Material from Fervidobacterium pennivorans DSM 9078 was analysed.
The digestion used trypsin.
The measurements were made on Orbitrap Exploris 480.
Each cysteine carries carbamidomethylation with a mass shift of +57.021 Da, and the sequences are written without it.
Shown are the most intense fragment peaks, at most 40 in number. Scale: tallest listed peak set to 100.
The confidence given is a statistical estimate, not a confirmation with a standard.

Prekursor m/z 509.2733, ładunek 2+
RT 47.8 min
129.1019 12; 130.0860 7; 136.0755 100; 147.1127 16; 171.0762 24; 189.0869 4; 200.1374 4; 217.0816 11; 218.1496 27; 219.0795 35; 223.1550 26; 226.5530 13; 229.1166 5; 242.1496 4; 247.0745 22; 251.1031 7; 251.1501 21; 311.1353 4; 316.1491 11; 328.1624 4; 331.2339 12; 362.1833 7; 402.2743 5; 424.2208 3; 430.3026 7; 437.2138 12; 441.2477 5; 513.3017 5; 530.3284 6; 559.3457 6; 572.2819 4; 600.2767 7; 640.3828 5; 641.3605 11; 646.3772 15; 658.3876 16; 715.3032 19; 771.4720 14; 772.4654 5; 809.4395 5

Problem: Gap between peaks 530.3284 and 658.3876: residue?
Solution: A residue mass of 128.0586, that of glutamine (Q), matches the observed gap of 128.0592.

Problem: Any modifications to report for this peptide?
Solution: None.

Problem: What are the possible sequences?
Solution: DMIQQAIAK
Conf.: near certain, 99%

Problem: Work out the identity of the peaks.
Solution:
y1-H2O: 129.1019
y1-NH3: 130.0860
y1: 147.1127
y2-H2O: 200.1374
y2: 218.1496
a2: 219.0795
b2: 247.0745
int(QQA): 328.1624
y3: 331.2339
y4: 402.2743
int(IQQA): 441.2477
y5-NH3: 513.3017
y5: 530.3284
y6-NH3: 641.3605
y6: 658.3876
y7: 771.4720
Probably mixed in: HIEGYDYSEVIAK (3+), giving b2 251.1501, y4 430.3026, b4 437.2138, y5 559.3457, b5 600.2767, y6 646.3772, b6 715.3032, y7 809.4395